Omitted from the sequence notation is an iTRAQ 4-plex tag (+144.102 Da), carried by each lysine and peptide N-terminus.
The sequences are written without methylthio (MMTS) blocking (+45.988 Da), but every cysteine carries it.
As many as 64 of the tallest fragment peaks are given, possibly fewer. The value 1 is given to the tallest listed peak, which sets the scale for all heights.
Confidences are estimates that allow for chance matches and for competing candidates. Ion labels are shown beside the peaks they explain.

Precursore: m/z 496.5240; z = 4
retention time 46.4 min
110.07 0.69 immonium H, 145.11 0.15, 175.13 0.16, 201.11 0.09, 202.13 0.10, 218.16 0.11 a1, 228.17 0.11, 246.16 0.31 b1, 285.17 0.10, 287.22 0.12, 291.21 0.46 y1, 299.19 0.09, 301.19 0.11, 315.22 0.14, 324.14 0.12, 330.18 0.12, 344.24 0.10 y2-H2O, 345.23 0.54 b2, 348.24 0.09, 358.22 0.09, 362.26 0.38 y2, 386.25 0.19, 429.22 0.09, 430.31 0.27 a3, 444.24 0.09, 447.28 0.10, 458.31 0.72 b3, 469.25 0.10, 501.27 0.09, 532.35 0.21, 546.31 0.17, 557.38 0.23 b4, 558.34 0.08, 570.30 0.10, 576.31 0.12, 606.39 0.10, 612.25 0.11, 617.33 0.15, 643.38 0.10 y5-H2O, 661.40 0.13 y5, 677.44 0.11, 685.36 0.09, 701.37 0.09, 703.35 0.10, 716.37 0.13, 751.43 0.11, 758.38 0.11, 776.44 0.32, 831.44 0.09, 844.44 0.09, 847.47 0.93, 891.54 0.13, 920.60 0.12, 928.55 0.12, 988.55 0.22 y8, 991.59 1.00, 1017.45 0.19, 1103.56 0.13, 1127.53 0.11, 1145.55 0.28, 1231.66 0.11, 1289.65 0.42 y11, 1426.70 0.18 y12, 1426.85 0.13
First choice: TVLVHGEDNGREGIAK
Match confidence: high
Formula: C79[13C]6H143N25[15N]2O27 | Calculated mass: 1982.0789 Da | Mass error: -6.0 ppm | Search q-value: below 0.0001 | Taxon: Acidithiobacillus ferrooxidans | Order not fixed by the main ion series: G6-D8, N9-R11, E12-I14

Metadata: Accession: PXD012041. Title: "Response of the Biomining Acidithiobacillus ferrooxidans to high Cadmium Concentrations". The origin of the sample is Acidithiobacillus ferrooxidans ATCC 53993. Sample details: strain: ATCC 53993; material: cells; itraq mix: control (114), adapted to 100 mM CdSO4 (115), 60 min shock in 75 mM CdSO4 (116). Digestion: trypsin. For these measurements the instrument was TripleTOF 5600.